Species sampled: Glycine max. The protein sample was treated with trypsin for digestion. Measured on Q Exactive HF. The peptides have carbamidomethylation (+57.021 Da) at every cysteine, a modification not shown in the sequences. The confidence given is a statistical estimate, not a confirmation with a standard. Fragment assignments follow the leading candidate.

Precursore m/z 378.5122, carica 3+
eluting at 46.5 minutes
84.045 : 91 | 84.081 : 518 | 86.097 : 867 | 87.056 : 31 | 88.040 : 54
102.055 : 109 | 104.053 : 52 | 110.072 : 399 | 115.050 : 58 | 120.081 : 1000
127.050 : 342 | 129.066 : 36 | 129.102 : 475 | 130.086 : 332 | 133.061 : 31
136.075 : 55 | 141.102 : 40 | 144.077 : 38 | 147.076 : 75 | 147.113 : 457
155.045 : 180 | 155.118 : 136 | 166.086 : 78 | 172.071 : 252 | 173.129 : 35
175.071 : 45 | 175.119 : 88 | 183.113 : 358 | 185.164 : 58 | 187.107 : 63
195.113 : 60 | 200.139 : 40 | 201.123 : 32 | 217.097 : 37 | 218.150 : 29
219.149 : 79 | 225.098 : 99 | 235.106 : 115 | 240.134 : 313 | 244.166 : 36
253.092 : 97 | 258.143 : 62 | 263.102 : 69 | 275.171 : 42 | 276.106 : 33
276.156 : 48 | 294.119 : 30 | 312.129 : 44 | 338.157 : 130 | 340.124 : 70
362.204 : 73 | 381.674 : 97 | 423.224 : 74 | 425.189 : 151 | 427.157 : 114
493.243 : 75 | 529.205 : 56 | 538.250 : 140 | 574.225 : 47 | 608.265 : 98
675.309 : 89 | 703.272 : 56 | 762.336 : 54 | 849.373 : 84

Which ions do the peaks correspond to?
147.113: y1 +K | 276.156: y2 +E | 423.224: y3 +F | 538.250: y4 +D | 675.309: y5 +H | 338.157: y5(2+) | 762.336: y6 +S | 381.674: y6(2+) | 849.373: y7 +S | 425.189: y7(2+) | 172.071: b2 +GN | 129.102: y1-H2O | 130.086: y1-NH3 | 258.143: y2-H2O | 155.045: b2-NH3 | 144.077: a2 | 147.076: internal SS-CO | 173.129: internal IS-CO | 175.071: internal SS | 183.113: internal IS-H2O | 201.123: internal IS | 225.098: internal SH | 235.106: internal DF-CO | 253.092: internal HD | 263.102: internal DF | 294.119: internal SSH-H2O | 312.129: internal SSH | 340.124: internal SHD | 427.157: internal SSHD | 529.205: internal HDFE | 84.045: imm. E-H2O | 84.081: imm. K-NH3 | 86.097: imm. L/I | 87.056: imm. N | 88.040: imm. D | 102.055: imm. E | 110.072: imm. H | 120.081: imm. F

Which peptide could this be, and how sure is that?
  GNISSHDFEK (very high)